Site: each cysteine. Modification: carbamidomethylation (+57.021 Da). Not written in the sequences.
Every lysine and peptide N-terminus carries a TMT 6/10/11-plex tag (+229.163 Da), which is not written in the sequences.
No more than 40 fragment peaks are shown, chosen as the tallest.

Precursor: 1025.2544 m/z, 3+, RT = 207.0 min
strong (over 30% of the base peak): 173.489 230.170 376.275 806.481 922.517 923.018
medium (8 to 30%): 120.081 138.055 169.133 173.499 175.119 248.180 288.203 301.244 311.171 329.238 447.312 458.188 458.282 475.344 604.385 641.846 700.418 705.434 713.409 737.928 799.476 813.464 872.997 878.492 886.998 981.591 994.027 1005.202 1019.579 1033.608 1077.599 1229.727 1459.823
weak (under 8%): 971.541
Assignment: VETGILRP[+15.9949]GMVVT[+27.9949]FAPVNITTEVK
Estimated confidence: 25%
Next best: VETGILRPGM[+15.9949]VVT[+27.9949]FAPVNITTEVK [10%]
Measured neutral mass: 3072.741 Da
Fragment annotation (first sequence):
- y(1), 376.275
- y(2), 475.344
- y(3), 604.385
- y(4), 705.434
- y(5), 806.481
- y(7), 1033.608
- y(9), 1229.727
- b(1), 329.238
- b(2), 458.282
- b(15)²⁺, 923.018
- b(16)²⁺, 971.541
- b(7)-NH3, 981.591
- b(14)-H2O²⁺, 878.492
- a(1), 301.244
- p-NH3³⁺, 1019.579
- internal PVN, 311.171
- imm. F, 120.081
- intact tag, 230.170

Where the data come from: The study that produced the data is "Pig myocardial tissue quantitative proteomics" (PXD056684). Sampled organism(s): Sus scrofa domesticus. Proteins were subjected to digestion with trypsin. Note that the data were acquired on Orbitrap Fusion with HCD fragmentation.